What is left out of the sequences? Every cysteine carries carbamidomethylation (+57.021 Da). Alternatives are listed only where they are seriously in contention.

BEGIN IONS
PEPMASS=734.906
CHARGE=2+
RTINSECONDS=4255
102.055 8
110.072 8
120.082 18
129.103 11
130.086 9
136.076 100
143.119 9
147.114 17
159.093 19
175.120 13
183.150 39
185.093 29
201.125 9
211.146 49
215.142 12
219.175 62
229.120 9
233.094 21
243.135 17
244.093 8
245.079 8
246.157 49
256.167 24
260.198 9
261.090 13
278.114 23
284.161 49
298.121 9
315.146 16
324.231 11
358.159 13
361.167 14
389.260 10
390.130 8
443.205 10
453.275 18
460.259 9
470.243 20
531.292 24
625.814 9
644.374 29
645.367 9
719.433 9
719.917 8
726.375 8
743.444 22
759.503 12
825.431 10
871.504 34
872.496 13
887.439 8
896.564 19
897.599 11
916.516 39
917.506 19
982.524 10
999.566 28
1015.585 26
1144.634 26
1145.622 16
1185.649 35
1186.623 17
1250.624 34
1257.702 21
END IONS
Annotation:
246.157,y2
284.161,b3
1185.649,y10
871.504,y8
644.374,y6
185.093,b2
999.566,y9
256.167,a3
531.292,y5
743.444,y7
470.243,b4
159.093,imm W
175.120,y1
825.431,b7
443.205,internal WQQ
460.259,y4
Candidate: [Acetyl]-AAVWQQVLAVDAR
Confidence: high, 99%
Modified residues: acetylation on the N-terminus | Theoretical neutral mass: 1467.7834 Da | Matched intensity: 32% | Cleavages seen: 10 of 12 | From protein: WD repeat-containing protein 13 (WDR13, Q9H1Z4) | Organism: Homo sapiens

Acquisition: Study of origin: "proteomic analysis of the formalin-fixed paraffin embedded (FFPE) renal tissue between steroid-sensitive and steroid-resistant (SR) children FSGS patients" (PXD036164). Sample species: Homo sapiens. Recorded for this sample: material: kidney biopsy, formalin-fixed paraffin-embedded; clinical group: focal segmental glomerulosclerosis (children). The sample was digested using trypsin. Fragmentation: HCD; instrument: Q Exactive HF.